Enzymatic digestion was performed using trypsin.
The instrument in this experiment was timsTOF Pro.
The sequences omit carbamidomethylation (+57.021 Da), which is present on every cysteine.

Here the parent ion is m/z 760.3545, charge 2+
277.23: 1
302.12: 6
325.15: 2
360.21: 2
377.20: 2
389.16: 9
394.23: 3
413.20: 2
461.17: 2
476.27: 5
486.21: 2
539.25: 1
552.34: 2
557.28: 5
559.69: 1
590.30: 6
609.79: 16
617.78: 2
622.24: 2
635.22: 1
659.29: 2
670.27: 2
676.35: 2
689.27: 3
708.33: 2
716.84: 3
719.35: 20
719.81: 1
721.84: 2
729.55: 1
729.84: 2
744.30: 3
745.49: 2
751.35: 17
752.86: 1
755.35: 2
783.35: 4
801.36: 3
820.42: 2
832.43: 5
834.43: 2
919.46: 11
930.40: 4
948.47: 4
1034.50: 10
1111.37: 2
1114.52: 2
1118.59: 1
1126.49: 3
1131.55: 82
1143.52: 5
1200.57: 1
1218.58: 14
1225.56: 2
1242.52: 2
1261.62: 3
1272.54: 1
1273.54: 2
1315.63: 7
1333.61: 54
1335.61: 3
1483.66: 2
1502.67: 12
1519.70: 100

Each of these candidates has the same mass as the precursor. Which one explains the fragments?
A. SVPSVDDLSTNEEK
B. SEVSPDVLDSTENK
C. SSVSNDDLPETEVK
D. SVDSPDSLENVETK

D, namely SVDSPDSLENVETK.

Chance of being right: 0.99
Peak assignments: 377.20 y3 | 389.16 b4 | 476.27 y4 | 486.21 b5 | 557.28 y10-H2O^2+ | 590.30 y5 | 609.79 y11^2+ | 670.27 b7-H2O | 708.33 y13-NH3^2+ | 716.84 y13^2+ | 719.35 y6 | 751.35 precursor-H2O^2+ | 783.35 b8-H2O | 801.36 b8 | 832.43 y7 | 919.46 y8 | 930.40 b9 | 1034.50 y9 | 1114.52 y10-NH3 | 1126.49 b11-NH3 | 1131.55 y10 | 1143.52 b11 | 1200.57 y11-H2O | 1218.58 y11 | 1272.54 b12 | 1273.54 b12 iso1 | 1315.63 y12-H2O | 1333.61 y12 | 1519.70 precursor